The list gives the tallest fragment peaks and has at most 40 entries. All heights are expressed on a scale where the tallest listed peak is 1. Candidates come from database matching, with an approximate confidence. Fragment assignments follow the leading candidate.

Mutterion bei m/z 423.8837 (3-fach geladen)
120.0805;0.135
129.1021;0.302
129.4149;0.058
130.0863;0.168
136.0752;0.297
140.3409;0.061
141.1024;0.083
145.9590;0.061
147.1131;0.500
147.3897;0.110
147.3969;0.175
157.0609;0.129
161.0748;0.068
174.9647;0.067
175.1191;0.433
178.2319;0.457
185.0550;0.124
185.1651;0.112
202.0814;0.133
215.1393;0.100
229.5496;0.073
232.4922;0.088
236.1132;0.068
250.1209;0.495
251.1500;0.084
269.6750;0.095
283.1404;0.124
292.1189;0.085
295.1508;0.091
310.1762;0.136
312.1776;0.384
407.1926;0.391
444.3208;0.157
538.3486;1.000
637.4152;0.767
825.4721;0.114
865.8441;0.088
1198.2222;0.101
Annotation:
m/z 538.3486: y4
m/z 637.4152: y5
m/z 175.1191: y1
m/z 312.1776: y2
m/z 202.0814: b2
m/z 185.0550: b2-17
m/z 825.4721: y7
m/z 269.6750: y4^2
m/z 295.1508: y2-17
Suggested sequence: SNENGMVLIHR
Probability correct: 99%
Molecular formula: C52H88N18O17S; Mass error: -0.2 ppm; Matched intensity: 40%; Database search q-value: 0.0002; Species: Trichoplusia ni; Precursor neutral mass: 1268.629 Da

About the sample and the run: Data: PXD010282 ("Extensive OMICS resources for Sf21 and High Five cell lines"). The study covers Spodoptera frugiperda and Trichoplusia ni. Conditions of this sample: strain: High Five; material: cells; extract: tryptic peptides, high pH reversed-phase prefractionated; method: MaxQuant Andromeda peak list, HCD FTMS. Protease: trypsin. Fragments with a clear isotope pattern were recalculated as singly charged ions.